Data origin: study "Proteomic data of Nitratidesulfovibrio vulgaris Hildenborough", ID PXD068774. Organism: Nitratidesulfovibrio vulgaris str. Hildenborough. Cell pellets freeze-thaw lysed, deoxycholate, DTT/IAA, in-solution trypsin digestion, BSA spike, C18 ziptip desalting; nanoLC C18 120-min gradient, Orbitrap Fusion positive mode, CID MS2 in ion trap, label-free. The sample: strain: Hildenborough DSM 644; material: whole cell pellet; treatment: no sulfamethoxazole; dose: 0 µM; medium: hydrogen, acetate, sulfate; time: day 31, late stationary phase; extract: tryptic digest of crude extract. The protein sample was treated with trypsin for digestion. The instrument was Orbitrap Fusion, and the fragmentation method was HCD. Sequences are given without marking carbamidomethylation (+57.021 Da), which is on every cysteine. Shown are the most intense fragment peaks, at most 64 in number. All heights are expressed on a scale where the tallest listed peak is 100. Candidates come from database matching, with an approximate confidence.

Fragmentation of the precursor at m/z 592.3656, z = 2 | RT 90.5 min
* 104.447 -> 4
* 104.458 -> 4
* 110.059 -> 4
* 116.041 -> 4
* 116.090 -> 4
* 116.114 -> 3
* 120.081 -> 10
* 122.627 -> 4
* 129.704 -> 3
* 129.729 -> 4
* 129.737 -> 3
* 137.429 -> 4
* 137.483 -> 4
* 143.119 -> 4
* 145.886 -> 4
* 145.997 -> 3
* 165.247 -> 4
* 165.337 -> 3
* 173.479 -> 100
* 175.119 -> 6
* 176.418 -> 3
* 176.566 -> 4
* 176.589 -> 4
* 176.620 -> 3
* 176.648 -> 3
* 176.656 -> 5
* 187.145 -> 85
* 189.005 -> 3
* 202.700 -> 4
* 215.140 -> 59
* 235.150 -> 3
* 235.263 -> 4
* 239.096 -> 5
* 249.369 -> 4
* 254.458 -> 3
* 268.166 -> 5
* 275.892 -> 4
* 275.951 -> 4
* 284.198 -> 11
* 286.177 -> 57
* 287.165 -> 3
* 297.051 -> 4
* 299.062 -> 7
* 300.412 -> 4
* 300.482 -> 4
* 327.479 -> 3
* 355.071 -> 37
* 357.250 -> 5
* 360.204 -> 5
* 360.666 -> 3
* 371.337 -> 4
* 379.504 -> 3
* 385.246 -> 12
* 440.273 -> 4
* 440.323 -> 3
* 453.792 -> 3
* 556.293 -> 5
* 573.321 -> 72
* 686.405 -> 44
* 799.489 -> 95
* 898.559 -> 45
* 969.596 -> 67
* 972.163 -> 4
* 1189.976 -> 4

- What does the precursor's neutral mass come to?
  That works out to 1182.717 Da: (m/z − 1.00728) × 2.

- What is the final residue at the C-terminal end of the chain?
  R, that is, arginine.

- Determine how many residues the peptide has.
  The peptide has 11 residues.

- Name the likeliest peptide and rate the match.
  TLAVILPAVMR (confidence 99%)

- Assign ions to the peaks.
  799.489 is y7, 187.145 is a2, 573.321 is y5, 969.596 is y9, 215.140 is b2, 286.177 is b3, 898.559 is y8, 686.405 is y6, 385.246 is b4, 284.198 is int. LAV, 175.119 is y1, 357.250 is a4, 268.166 is b3-H2O, 556.293 is y5-NH3, 287.165 is y5++

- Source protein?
  Alcohol dehydrogenase, iron-containing (DVU_2201, Q729Z6), residues 282 to 292.

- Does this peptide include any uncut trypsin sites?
  Zero.

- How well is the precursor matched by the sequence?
  Calc. m/z 592.3652, error +0.7 ppm.